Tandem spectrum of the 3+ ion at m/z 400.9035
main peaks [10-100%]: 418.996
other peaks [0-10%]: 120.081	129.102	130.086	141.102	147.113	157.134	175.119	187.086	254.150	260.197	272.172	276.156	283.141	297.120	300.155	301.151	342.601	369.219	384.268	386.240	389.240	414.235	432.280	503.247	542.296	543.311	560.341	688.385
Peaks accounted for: y1 = 147.113; b6 = 542.296; b4 = 414.235; y5-NH3 = 543.311; y1-H2O = 129.102; y5 = 560.341; y1-NH3 = 130.086; y2 = 260.197; y4 = 432.280; b3-H2O = 283.141; a4 = 386.240; b3 = 301.151; int(DIA) = 300.155
Leading candidate: KGDIAGVQATIK (secure)
Modifications: none
Monoisotopic mass: 1199.6874 Da
Bond coverage: 7 of 11
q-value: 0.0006
From protein: Leucine-rich PPR motif-containing protein, mitochondrial (LOC113497831, A0A7E5VYJ3)
Residues: 256-267
Protein's organism: Trichoplusia ni
Precursor neutral mass: 1199.689 Da
Stretches of unproven order: K1-D3, A5-G6, A9-T10

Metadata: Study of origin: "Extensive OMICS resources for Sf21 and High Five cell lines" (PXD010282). Species in the dataset: Spodoptera frugiperda and Trichoplusia ni. Sample conditions: strain: High Five; material: cells; extract: tryptic peptides, high pH reversed-phase prefractionated; method: MaxQuant Andromeda peak list, HCD FTMS. Digestion enzyme: trypsin. The peak lists were processed by MaxQuant, which moves fragments of known charge to their 1+ m/z.